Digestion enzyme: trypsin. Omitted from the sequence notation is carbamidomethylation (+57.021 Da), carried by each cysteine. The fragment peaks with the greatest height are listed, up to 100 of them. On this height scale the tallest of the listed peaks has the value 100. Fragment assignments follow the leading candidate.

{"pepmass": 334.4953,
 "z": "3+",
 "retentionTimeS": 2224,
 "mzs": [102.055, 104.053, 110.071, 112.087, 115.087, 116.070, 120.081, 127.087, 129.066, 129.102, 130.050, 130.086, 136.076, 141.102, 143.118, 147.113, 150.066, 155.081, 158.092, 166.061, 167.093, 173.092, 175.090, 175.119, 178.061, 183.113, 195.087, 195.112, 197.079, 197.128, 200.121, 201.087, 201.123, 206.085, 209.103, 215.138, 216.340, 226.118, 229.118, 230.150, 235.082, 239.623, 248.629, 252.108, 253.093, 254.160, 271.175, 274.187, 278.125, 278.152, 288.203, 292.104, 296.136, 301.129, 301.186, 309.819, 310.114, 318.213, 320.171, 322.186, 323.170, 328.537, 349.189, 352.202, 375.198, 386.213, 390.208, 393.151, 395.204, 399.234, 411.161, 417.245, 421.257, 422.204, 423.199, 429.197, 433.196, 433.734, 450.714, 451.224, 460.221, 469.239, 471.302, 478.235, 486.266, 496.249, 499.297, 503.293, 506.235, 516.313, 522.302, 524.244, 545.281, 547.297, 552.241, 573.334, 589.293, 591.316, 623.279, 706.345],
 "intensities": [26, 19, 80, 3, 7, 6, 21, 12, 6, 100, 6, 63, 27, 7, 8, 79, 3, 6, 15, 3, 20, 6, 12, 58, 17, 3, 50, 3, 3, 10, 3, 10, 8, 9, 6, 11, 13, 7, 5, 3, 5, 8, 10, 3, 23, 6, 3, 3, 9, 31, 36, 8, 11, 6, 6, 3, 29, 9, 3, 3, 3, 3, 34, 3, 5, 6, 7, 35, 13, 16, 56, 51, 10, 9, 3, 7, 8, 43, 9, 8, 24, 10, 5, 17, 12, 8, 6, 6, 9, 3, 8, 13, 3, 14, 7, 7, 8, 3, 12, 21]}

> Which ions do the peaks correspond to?
147.113 y1 +K, 278.152 y2 +M, 349.189 y3 +A, 478.235 y4 +E, 591.316 y5 +I, 706.345 y6 +D, 422.204 y7(2+) +H, 450.714 y8(2+) +G, 296.136 b3 +TGH, 411.161 b4 +D, 206.085 b4(2+), 524.244 b5 +I, 129.102 y1-H2O, 130.086 y1-NH3, 460.221 y4-H2O, 278.125 b3-H2O, 393.151 b4-H2O, 197.079 b4-H2O(2+), 506.235 b5-H2O, 496.249 a5, 310.114 internal GHD, 423.199 internal GHDI, 429.197 internal DIEA, 102.055 immonium E, 104.053 immonium M, 110.071 immonium H

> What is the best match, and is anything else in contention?
TGHDIEAMK
Assignment confidence: very strong, 99%

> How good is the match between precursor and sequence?
With a calculated m/z of 334.4955, the error comes to -0.7 ppm.